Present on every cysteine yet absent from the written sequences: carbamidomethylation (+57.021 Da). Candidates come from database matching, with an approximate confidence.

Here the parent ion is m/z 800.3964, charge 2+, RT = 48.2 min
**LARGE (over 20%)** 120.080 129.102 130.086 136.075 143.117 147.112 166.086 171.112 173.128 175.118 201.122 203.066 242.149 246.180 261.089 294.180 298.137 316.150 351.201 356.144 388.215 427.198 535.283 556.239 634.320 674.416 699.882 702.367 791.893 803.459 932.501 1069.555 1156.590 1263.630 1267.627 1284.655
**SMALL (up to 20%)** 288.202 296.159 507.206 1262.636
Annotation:
- internal-SI-CO, 173.128
- y1+, 175.118
- internal-SI, 201.122
- b2+, 203.066
- internal-IQ, 242.149
- y2+, 288.202
- b3-H2O+, 298.137
- b3+, 316.150
- b9++, 507.206
- y9++, 535.283
- y11-NH3++, 634.320
- y6+, 674.416
- parent-NH3++, 791.893
- y7+, 803.459
- y8+, 932.501
- y9+, 1069.555
- y10+, 1156.590
- y11-NH3+, 1267.627
- y11+, 1284.655
Assignment: DSIQSHEESLSVLR 99%
PTMs: none
Elemental formula: C66H110N20O26
Theoretical neutral mass: 1598.7900 Da
Error: -7.4 ppm
Share of listed intensity explained: 49%
Bond coverage: 10 of 13
Protein: Fanconi anemia group I protein homolog (Fanci, Q8K368)
Position in protein: 819-832
Organism: Mus musculus
Observed mass: 1598.778 Da

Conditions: The sample originates from Mus musculus. The digest was prepared with trypsin. Mass spectrometer Q Exactive HF, fragmentation HCD.